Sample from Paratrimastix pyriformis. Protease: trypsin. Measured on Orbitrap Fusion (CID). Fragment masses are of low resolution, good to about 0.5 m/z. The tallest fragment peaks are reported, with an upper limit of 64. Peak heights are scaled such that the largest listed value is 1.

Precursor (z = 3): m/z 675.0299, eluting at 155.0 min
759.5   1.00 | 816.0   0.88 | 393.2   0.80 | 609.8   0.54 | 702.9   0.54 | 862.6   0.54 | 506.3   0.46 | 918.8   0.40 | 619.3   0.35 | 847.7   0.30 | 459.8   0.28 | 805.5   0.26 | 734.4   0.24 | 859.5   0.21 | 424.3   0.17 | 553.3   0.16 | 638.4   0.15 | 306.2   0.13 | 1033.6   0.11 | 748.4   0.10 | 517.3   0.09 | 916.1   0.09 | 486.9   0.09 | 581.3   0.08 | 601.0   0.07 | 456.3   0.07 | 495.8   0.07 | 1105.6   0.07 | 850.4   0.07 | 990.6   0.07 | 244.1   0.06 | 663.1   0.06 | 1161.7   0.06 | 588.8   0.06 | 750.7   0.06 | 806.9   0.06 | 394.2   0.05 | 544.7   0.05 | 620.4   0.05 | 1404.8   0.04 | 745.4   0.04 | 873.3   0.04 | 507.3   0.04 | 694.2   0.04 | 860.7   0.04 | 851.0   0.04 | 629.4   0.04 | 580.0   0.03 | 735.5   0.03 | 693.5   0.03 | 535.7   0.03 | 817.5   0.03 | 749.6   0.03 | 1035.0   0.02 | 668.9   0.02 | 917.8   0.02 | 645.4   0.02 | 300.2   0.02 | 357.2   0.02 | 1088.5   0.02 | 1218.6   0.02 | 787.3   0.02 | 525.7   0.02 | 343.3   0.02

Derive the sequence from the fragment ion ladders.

Charge 3+ and m/z 675.0299 put the neutral mass of the precursor at 2022.068 Da.

Reading from the C-terminal end, the y series starts at water plus a proton (19.018):
y2 306.2: +287.2 = a gap consistent with M + R, or T + W
y3 393.2: +87.0 = S
y4 506.3: +113.1 = L/I
y5 619.3: +113.0 = L/I
y6 748.4: +129.1 = E
y7 805.5: +57.1 = G
y8 862.6: +57.1 = G
y9 990.6: +128.0 = Q
y10 1105.6: +115.0 = D
From the last y ion to the whole peptide (MH+): 917.5 = residues not identified by this step

The b-ion series, read from the N-terminus, with a start of 1.007 (one proton):
b1 343.3: +342.3 = L/I with the terminal +229.16
b2 456.3: +113.0 = L/I
b4 734.4: +278.1 = a gap consistent with D + Y, or F + M, or M + M(+15.99)
b5 847.7: +113.3 = L/I
b(n) 1033.6: +185.9 = a gap consistent with W, or A + D, or E + G, or S + V
b(n) 1161.7: +128.1 = Q
b(n) 1218.6: +56.9 = G

Between the cleavages of b 847.7 and y 1105.6, by the precursor mass: 70.8 = A

From these steps alone: [TMT6plex]-LL<278.1>LADQGGELLS<287.2>. Any L could be I.

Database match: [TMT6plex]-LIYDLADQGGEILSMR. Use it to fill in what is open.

The gap of 278.1 is YD, calculated 278.090.
The gap of 287.2 is MR, calculated 287.142.
Its calculated mass is 2022.066 Da, and the precursor gives 2022.068.

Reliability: almost certain, 99%
Fragment assignments: 306.2 = y2, 343.3 = b1, 393.2 = y3, 394.2 = y3 M+1, 424.3 = b5++, 456.3 = b2, 459.8 = b6++, 486.9 = y9-H2O++, 495.8 = y9++, 506.3 = y4, 507.3 = y4 M+1, 517.3 = b7++, 553.3 = y10++, 581.3 = b8++, 588.8 = y11++, 601.0 = b9-H2O++, 609.8 = b9++, 619.3 = y5, 620.4 = y5 M+1, 629.4 = b10-H2O++, 638.4 = b10++, 645.4 = y12++, 702.9 = y13++ or b11++, 734.4 = b4, 735.5 = b4 M+1, 748.4 = y6, 749.6 = y6 M+1, 759.5 = b12++, 805.5 = y7, 806.9 = b13-H2O++, 816.0 = b13++, 847.7 = b5, 859.5 = b14++, 862.6 = y8, 916.1 = b15-H2O++, 990.6 = y9, 1033.6 = b7, 1105.6 = y10, 1161.7 = b8, 1218.6 = b9